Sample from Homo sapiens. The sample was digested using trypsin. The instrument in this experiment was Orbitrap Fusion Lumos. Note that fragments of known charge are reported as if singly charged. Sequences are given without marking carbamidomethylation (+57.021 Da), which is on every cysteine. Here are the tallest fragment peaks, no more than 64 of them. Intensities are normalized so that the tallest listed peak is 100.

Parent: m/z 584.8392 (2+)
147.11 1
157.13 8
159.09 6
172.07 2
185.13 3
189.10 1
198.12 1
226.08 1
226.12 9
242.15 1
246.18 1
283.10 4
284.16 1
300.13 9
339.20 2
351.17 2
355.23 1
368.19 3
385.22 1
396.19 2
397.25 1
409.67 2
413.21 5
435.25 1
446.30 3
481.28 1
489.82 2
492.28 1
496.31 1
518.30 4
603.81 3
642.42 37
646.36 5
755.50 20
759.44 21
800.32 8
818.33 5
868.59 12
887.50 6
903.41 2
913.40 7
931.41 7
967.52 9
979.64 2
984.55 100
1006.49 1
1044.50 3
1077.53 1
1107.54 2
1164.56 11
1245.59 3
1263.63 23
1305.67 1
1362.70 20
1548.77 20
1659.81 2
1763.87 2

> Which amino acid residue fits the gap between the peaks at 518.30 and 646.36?
Peak-to-peak difference 128.06; matches glutamine (Q), residue mass 128.06.

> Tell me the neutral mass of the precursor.
With 1.00728 as the proton mass, (m/z − 1.00728) × 2 = 1167.664 Da.

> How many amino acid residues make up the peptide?
10 amino acid residues.

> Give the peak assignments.
518.30 [y4+] | 646.36 [y5+] | 759.44 [y6+] | 887.50 [y7+] | 185.13 [b2+] | 984.55 [b9+] | 967.52 [b9-NH3+] | 157.13 [a2+] | 339.20 [internal IPQ]

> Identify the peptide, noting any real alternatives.
AIPQLQGYLR(+10.01) - high, 98%

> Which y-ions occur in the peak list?
y4, y5, y6 and y7.